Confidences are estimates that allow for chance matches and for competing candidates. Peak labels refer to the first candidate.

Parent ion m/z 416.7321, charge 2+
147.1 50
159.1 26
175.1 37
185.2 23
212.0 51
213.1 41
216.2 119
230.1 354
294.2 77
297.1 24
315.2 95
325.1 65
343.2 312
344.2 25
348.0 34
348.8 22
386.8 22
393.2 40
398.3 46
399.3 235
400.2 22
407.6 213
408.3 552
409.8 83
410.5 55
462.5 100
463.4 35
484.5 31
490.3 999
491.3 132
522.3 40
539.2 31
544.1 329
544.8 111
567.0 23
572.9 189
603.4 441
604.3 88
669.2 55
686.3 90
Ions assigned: 147.1 [y1], 212.0 [b2-H2O], 230.1 [b2], 294.2 [y2], 315.2 [a3], 325.1 [b3-H2O], 343.2 [b3], 393.2 [y3], 407.6 [p-H2O²⁺], 490.3 [y4], 491.3 [y4 13C], 522.3 [b5-NH3], 539.2 [b5], 603.4 [y5], 604.3 [y5 13C], 669.2 [b6-NH3], 686.3 [b6]
What it could be:
1. DNIPVFK 99%
Mods: none
Elemental formula: C39H61N9O11
Monoisotopic mass: 831.4491 Da
Matched intensity: 59%
Backbone bonds with an ion: 5 of 6
Precursor neutral mass: 831.450 Da

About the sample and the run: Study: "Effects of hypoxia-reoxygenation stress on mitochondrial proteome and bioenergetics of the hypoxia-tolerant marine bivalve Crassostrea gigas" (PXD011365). In terms of species, the sample is from Magallana gigas. The sample: material: gill mitochondria; extract: phosphoprotein-enriched mitochondrial proteins. Digestion protease: trypsin. The fragment scans are low resolution (about ±0.5 m/z).